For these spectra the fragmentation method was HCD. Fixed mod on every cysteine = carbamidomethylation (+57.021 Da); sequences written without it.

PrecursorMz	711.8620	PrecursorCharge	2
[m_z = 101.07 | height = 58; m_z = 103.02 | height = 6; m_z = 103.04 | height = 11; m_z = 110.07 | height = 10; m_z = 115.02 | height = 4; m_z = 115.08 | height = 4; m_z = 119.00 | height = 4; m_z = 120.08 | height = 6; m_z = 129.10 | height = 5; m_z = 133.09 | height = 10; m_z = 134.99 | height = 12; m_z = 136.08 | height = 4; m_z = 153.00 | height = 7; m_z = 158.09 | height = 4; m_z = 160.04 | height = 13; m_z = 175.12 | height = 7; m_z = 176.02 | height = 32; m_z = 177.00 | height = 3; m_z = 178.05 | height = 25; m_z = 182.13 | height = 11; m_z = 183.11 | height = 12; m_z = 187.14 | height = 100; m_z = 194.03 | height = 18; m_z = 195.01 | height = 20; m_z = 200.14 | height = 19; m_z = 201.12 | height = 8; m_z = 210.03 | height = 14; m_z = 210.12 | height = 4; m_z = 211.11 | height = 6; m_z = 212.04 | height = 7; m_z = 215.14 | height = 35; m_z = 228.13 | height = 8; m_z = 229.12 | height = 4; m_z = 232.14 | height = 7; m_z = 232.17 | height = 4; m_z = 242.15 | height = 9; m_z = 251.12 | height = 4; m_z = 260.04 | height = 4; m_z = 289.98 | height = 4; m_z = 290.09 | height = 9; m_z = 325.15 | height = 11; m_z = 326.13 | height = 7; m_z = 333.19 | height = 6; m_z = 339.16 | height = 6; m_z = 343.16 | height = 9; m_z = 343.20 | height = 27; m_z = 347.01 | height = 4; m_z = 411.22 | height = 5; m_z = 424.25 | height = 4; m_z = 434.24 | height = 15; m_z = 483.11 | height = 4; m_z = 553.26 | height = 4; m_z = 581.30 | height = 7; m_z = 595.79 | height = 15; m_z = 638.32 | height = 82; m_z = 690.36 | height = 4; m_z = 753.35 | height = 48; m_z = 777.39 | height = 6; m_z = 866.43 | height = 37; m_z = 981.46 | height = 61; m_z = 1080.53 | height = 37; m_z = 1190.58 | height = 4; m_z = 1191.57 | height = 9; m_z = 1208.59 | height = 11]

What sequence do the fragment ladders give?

The precursor, m/z 711.8620 with charge state 2+, has neutral mass 1421.709 Da.

y series | from C-terminus | start H2O + H+ (19.018):
y1 175.12: +156.10 = R
y2 232.14: +57.02 = G
y3 333.19: +101.05 = T
y4 434.24: +101.05 = T
y5 581.30: +147.06 = F
y6 638.32: +57.02 = G
y7 753.35: +115.03 = a gap consistent with D
y8 866.43: +113.08 = L/I
y9 981.46: +115.03 = D
y10 1080.53: +99.07 = V
y11 1208.59: +128.06 = Q
Step from the final y ion to the whole peptide (MH+): 214.13 = a gap, perhaps L/I + T

The b ions, taken from the N-terminus, build up from a proton (1.007):
b2 215.14: +214.13 = a gap, perhaps L/I + T
b3 343.20: +128.06 = Q

Partial sequence: <gap 214.13>QVDL<gap 115.03>GFTTGR. Leu and Ile weigh the same, so both are written L.

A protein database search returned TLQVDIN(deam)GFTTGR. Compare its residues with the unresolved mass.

Gap 214.13 -> TL (214.132)
Gap 115.03 -> N(deam) (115.027)
Total: 1421.715 Da calculated, 1421.709 Da from the precursor.

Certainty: near certain, 99%
Annotation:
mz,ion
101.07,immonium Q
120.08,immonium F
158.09,y1-NH3
175.12,y1
187.14,a2
200.14,internal QV-CO
201.12,internal DI-CO
215.14,b2
228.13,internal QV
229.12,internal DI
232.14,y2
242.15,internal LQ
333.19,y3
343.16,internal QVD
343.20,b3
424.25,b4-H2O
434.24,y4
581.30,y5
595.79,y11-H2O²⁺
638.32,y6
753.35,y7
866.43,y8
981.46,y9
1080.53,y10
1190.58,y11-H2O
1208.59,y11